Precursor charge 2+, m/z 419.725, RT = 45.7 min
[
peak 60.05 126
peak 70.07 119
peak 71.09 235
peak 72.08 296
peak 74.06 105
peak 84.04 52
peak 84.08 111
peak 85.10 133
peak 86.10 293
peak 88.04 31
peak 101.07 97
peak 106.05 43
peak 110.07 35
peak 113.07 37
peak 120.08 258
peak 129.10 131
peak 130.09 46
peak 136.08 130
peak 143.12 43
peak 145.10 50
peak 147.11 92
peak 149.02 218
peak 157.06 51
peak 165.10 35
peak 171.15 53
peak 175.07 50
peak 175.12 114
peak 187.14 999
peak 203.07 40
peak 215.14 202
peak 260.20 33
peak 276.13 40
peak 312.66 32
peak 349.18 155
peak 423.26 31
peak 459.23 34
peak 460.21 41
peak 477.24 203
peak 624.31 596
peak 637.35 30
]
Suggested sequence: TLFQSSR - 99%
Mods: none | Formula: C36H59N11O12 | Calculated monoisotopic mass: 837.4345 Da | Cleavages seen: 4 of 6 | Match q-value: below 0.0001 | Precursor neutral mass: 837.435 Da
Peaks accounted for: 175.12 is y1 | 349.18 is y3 | 477.24 is y4 | 624.31 is y5 | 312.66 is y5++ | 215.14 is b2 | 459.23 is y4-H2O | 460.21 is y4-NH3 | 74.06 is a1 | 187.14 is a2 | 157.06 is internal-SS-H2O | 175.07 is internal-SS | 276.13 is internal-FQ | 60.05 is imm. S | 84.04 is imm. Q-NH3 | 86.10 is imm. L/I | 101.07 is imm. Q | 120.08 is imm. F

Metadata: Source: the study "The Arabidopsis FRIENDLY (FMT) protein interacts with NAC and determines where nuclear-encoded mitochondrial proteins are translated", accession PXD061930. This one is from Arabidopsis thaliana. Experimental condition: material: seedlings; time: 8 days growth, 6 h biotin labelling; medium: liquid medium; extract: streptavidin-purified biotinylated proteins, on-bead trypsin digest. Enzyme used for proteolysis: trypsin. Analysis was carried out on Q Exactive Plus.